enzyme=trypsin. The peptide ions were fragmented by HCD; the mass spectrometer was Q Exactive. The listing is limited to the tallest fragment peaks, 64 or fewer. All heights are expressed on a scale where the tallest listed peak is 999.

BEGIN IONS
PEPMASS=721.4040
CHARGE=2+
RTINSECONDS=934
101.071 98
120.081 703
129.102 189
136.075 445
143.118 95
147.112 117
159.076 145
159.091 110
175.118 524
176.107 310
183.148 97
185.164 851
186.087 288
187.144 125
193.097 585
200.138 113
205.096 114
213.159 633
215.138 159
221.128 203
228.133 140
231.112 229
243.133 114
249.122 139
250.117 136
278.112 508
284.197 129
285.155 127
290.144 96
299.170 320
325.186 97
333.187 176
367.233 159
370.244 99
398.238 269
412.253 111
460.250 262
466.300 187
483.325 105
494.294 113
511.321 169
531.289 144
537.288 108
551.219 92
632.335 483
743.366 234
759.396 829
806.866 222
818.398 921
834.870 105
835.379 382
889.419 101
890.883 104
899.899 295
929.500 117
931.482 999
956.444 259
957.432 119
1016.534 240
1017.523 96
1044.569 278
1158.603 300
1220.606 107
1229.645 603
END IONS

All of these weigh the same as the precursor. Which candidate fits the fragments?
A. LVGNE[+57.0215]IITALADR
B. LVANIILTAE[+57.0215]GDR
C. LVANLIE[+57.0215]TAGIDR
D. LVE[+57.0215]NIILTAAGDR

Option C, LVANLIE[+57.0215]TAGIDR. b and y ions matched in the spectrum: 4 for A, 11 for B, 14 for C and 4 for D.

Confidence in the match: fairly confident, 90%
Assignments:
m/z 931.482: y8
m/z 818.398: y7
m/z 185.164: a2
m/z 213.159: b2
m/z 1229.645: y11
m/z 175.118: y1
m/z 632.335: y6
m/z 299.170: internal-ANL
m/z 1158.603: y10
m/z 186.087: internal-AN
m/z 1044.569: y9
m/z 398.238: b4
m/z 460.250: y4
m/z 511.321: b5
m/z 531.289: y5
m/z 228.133: internal-NL
m/z 284.197: b3
m/z 285.155: internal-VAN
m/z 494.294: b5-17
m/z 200.138: internal-NL-28
m/z 412.253: internal-ANLI
m/z 483.325: a5
m/z 370.244: a4
m/z 290.144: y2